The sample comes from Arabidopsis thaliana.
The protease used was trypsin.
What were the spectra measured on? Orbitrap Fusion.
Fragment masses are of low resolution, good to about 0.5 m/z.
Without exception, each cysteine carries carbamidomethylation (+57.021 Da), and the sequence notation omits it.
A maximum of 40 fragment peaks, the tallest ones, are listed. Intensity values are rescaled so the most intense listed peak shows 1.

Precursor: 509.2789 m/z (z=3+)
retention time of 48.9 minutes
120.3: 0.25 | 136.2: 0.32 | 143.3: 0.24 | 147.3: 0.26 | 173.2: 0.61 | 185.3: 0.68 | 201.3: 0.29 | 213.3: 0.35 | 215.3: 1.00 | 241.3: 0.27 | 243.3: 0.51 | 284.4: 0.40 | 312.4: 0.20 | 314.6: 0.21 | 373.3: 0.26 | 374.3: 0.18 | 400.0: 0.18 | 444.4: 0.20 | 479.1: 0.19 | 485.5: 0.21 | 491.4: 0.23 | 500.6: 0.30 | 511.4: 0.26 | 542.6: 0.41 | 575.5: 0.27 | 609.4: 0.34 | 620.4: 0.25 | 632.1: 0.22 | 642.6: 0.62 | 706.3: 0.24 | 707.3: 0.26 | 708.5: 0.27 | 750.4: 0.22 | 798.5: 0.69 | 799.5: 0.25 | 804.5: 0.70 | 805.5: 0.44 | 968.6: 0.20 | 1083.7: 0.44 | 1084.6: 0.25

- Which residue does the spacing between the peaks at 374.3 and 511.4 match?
  They sit 137.1 apart, and that matches histidine (H) (residue mass 137.1).

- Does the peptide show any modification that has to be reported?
  No.

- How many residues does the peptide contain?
  14 residues.

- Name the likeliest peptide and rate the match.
  LESIDGISSLHNLK, very high, 99%

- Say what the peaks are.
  [(147.3, "y(1)"), (215.3, "a(2)"), (243.3, "b(2)"), (374.3, "y(3)"), (400.0, "y(7)++ or y(11)+++"), (511.4, "y(4)"), (542.6, "y(10)++"), (642.6, "y(12)++"), (707.3, "y(13)++"), (798.5, "y(7)"), (799.5, "y(7) 13C"), (968.6, "y(9)"), (1083.7, "y(10)"), (1084.6, "y(10) 13C")]

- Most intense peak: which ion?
  The m/z 215.3 peak is a(2), meaning the first 2 residues (LE), charge 1+, minus CO.

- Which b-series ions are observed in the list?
  b2.

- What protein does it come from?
  Probable disease resistance protein At1g62630 (At1g62630, Q9SI85), residues 630 to 643 (not unique: other genes encoding it, 3).